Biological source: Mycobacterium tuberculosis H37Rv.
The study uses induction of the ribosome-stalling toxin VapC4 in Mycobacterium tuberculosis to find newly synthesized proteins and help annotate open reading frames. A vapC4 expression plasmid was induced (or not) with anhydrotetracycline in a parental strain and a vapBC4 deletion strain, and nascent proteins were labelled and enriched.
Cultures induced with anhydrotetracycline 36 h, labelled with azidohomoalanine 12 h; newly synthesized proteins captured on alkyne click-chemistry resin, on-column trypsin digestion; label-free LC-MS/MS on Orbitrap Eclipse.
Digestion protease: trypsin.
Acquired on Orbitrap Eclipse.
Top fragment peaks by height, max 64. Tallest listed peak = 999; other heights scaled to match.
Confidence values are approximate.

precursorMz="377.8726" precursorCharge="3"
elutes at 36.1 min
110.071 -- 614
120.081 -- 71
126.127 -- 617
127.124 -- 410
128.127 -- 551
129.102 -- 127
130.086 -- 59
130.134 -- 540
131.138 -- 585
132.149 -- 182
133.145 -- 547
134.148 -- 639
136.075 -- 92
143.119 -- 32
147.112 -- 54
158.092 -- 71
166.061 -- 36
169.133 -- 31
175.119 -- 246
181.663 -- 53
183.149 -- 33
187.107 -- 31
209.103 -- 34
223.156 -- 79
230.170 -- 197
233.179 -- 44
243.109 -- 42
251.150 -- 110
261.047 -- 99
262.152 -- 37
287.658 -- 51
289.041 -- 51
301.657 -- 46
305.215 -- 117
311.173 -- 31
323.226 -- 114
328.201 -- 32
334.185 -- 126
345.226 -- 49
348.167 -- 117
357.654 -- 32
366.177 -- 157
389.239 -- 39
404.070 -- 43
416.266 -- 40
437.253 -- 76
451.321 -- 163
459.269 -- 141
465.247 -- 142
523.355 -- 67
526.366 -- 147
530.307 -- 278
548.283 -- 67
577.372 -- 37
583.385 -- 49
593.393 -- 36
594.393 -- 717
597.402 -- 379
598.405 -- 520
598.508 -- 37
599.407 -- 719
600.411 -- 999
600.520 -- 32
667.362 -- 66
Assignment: HLDVHANGIR, 0.99
Modified residues: none; Formula: C48H78N18O14; Explained intensity: 20%; Bond coverage: 7 of 9; Taxon: Mycobacterium tuberculosis; Precursor neutral mass: 1130.596 Da; Order taken from the database: H1-L2, G8-I9
What each peak is: 110.071 = immonium H, 530.307 = y5, 175.119 = y1, 366.177 = b3, 465.247 = b4, 459.269 = y4, 334.185 = y6^2+, 348.167 = b3-H2O, 251.150 = b2, 223.156 = a2, 437.253 = a4, 158.092 = y1-NH3, 667.362 = y6, 345.226 = y3, 301.657 = b5^2+, 328.201 = y3-NH3